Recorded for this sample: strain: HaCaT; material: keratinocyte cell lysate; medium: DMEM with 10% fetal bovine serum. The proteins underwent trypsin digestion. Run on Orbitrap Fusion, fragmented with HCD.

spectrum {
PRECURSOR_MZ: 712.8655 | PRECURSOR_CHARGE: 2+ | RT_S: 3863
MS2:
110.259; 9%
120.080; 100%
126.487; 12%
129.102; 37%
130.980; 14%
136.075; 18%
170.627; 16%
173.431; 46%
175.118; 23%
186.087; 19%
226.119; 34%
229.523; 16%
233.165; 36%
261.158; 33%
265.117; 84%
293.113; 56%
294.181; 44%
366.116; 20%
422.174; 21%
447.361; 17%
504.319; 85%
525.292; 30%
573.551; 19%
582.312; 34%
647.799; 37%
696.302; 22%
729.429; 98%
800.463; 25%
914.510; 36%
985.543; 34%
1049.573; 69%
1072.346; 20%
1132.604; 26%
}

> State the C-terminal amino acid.
The residue is lysine (K).

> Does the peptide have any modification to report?
No modification to report.

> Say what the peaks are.
120.080 F immonium | 129.102 y1-H2O | 136.075 Y immonium | 186.087 internal-AN | 226.119 internal-PQ | 233.165 internal-IF-CO | 261.158 internal-IF | 265.117 a2 | 293.113 b2 | 294.181 y2 | 422.174 b3-H2O | 504.319 y4 | 696.302 b6 | 729.429 y6 | 800.463 y7 | 914.510 y8 | 985.543 y9 | 1132.604 y10

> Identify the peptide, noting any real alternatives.
EYFANAPQPIFK
Est. probability: 99%
Other possibilities: none close

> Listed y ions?
y2, y4, y6, y7, y8, y9 and y10.